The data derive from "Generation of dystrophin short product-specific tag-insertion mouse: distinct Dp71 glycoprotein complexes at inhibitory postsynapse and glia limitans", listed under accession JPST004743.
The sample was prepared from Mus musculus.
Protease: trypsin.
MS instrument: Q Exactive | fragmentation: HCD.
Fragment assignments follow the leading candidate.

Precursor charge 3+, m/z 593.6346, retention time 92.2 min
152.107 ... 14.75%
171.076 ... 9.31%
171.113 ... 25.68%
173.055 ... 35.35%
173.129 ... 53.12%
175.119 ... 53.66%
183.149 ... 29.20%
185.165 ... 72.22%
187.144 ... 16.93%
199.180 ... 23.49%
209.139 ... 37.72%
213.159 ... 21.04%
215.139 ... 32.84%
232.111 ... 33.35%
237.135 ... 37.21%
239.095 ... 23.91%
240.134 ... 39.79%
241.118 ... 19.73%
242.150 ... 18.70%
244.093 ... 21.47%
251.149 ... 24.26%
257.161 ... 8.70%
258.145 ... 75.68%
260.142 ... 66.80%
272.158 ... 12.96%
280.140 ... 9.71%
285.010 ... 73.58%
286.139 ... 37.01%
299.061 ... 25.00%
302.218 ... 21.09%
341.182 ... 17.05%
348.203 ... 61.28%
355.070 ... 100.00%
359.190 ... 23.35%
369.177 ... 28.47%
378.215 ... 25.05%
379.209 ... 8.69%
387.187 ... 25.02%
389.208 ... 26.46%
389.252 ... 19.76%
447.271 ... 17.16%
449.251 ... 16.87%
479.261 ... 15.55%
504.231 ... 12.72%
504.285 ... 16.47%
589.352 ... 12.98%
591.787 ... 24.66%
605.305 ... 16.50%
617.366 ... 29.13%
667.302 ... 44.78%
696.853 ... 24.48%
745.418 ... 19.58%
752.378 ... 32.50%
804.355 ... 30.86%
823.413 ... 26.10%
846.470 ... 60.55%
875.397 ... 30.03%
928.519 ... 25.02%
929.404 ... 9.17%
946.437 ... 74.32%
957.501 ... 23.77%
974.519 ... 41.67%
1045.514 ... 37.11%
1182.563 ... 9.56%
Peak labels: y5 667.30 | y6 +H 804.36 | y7 +A 875.40 | y8 +A 946.44 | y9 +V 1045.51 | y10 +H 1182.56 | y10(2+) 591.79 | y12(2+) +PL 696.85 | b2 +[Formyl]-SG 173.06 | b3 +L 286.14 | b4 +T 387.19 | y2-H2O 257.16 | y8-NH3 929.40 | b4-H2O 369.18 | b10-H2O(2+) 479.26 | a3 258.15 | a4 359.19 | int VAA 242.15 | int GLT 272.16 | int AAH 280.14 | int PLH 348.20 | int HVAA 379.21 | int PLHV 447.27 | int TPLH 449.25
Possible peptides:
#1 [Formyl]-SGLTPLHVAAHYDNQK (55%)
#2 S[Formyl]GLTPLHVAAHYDNQK (30%)
Protein: Ankyrin-3 (Ank3, G5E8K5)
Species: Mus musculus
Neutral mass: 1777.882 Da